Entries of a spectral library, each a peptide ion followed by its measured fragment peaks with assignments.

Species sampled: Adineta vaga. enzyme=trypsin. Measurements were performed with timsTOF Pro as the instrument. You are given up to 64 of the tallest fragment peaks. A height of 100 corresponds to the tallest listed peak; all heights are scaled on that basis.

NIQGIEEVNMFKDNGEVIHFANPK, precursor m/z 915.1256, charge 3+
228.1337: 17 "b2" | 327.1677: 34 | 328.2054: 17 |
333.1513: 11 | 339.1694: 14 "b3-NH3" | 339.1833: 11 |
356.1935: 37 "b3" | 386.1391: 15 | 395.2316: 10 |
396.1920: 25 "b4-NH3" | 413.2144: 58 "b4" | 484.2036: 21 |
498.3024: 33 "a5" | 499.3132: 11 | 509.2779: 22 "b5-NH3" |
526.2976: 11 "b5" | 540.2344: 16 | 576.3155: 33 "y5" |
608.3441: 17 | 643.3081: 12 | 655.3386: 11 "b6" |
674.2980: 11 | 706.3747: 17 | 713.3727: 48 "y6" |
714.3584: 13 | 734.8748: 12 "y13^2" | 808.4114: 28 "y14^2" |
826.4593: 16 "y7" | 833.4089: 17 | 833.7391: 35 |
839.4205: 38 | 874.4409: 13 | 877.7710: 19 |
878.4421: 13 | 880.4417: 15 | 880.7631: 30 |
882.8984: 12 | 908.4658: 36 | 910.1136: 43 |
917.4331: 20 | 917.4949: 99 | 917.9640: 15 |
925.5276: 40 "y8" | 930.9612: 23 "y16^2" | 980.4877: 20 "y17^2" |
1036.4714: 13 | 1045.0134: 26 "y18^2" | 1054.5780: 13 "y9" |
1100.5315: 11 "y19-H2O^2" | 1101.4879: 15 | 1101.5302: 20 |
1109.5316: 71 "y19^2" | 1137.5377: 11 | 1166.0671: 20 "y20^2" |
1167.5453: 11 | 1186.0784: 14 "y21-NH3^2" | 1194.5840: 88 "y21^2" |
1240.5405: 11 | 1242.0966: 18 "b22-NH3^2" | 1249.6016: 14 "y22-H2O^2" |
1250.0939: 29 "y22-NH3^2" | 1250.6083: 64 "b22^2" | 1258.6121: 100 "y22^2" |
1320.1406: 11
Reliability: near certain, 99%

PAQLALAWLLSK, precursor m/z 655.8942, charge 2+
234.1458: 6 "y2" | 242.1552: 5 | 252.1316: 5 |
261.1577: 5 | 269.1606: 10 "a3" | 296.1621: 5 |
297.1545: 78 "b3" | 300.1729: 5 "internal WL" | 327.2044: 6 |
333.2104: 6 | 341.1804: 6 | 347.2275: 6 "y3" |
369.2497: 6 "internal LALA" | 370.2453: 6 | 384.2260: 5 "internal AQLA" |
409.2509: 5 | 410.2392: 20 "b4" | 413.2234: 12 |
442.2456: 22 "internal ALAW" | 453.2810: 10 "a5" | 460.3113: 31 "y4" |
464.2523: 6 "b5-NH3" | 481.2781: 29 "b5" | 482.7878: 8 |
484.2984: 5 | 510.3174: 5 | 552.3088: 6 |
553.2919: 9 | 555.3303: 22 | 562.8436: 11 "y10-H2O^2" |
590.3478: 5 | 590.8392: 5 | 594.3638: 17 "b6" |
597.3718: 11 | 624.3505: 6 | 646.3928: 36 "y5" |
647.8795: 6 | 652.3705: 10 | 665.3970: 34 "b7" |
666.3618: 10 | 668.4119: 21 | 683.3936: 10 |
717.4283: 56 "y6" | 738.3981: 5 | 742.3226: 10 |
765.4521: 7 | 778.4280: 5 | 779.4423: 5 |
780.4296: 5 | 830.5129: 67 "y7" | 834.4449: 7 "b8-NH3" |
851.4786: 14 "b8" | 852.4807: 15 | 855.4138: 17 |
901.5483: 100 "y8" | 936.5181: 17 | 954.4760: 7 |
964.5656: 8 "b9" | 1014.6353: 43 "y9" | 1050.5991: 10 |
1125.6517: 4 | 1142.6910: 25 "y10" | 1213.7294: 12 "y11" |
1215.7452: 9
Reliability: very likely, 85%
Alternatives: PAQLALAWILSK - long shot, 15%

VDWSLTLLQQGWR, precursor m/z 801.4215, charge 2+
280.1120: 79 | 302.1714: 9 "internal SLT" | 308.1060: 55 |
393.1960: 9 | 401.1817: 11 "b3" | 421.1925: 75 |
423.1895: 10 | 424.1821: 8 | 436.2163: 8 |
451.2681: 8 | 470.2073: 12 "b4-H2O" | 488.2200: 12 |
515.2421: 11 | 525.2734: 9 | 537.2748: 9 |
546.2825: 39 "y4" | 548.3228: 69 | 549.3149: 11 |
583.2870: 10 "b5-H2O" | 584.2540: 27 | 589.3551: 8 |
599.3243: 8 | 601.2982: 11 "b5" | 661.4007: 51 |
669.3399: 13 | 671.3323: 8 | 671.9088: 22 |
672.4039: 27 | 674.3369: 78 "y5" | 675.3505: 12 |
676.3417: 9 | 684.3330: 19 "b6-H2O" | 694.8807: 12 |
697.3314: 26 | 720.4199: 12 | 724.8869: 7 |
735.8902: 9 | 759.4123: 8 | 769.4037: 8 |
776.4256: 52 | 777.4447: 14 | 778.4373: 13 |
787.4156: 54 "y6" | 792.4120: 16 | 816.4327: 11 |
825.3961: 9 | 839.4147: 8 | 900.5008: 58 "y7" |
903.5114: 8 | 904.4887: 100 | 920.5469: 13 |
962.5589: 12 | 963.5505: 11 | 1001.5528: 62 "y8" |
1010.6265: 36 | 1017.5728: 45 | 1081.6749: 12 |
1115.6399: 11 | 1132.6376: 11 | 1146.6836: 9 |
1180.6373: 59 | 1183.6588: 8 "y10-H2O" | 1201.6698: 19 "y10" |
1293.7230: 12
Reliability: near certain, 99%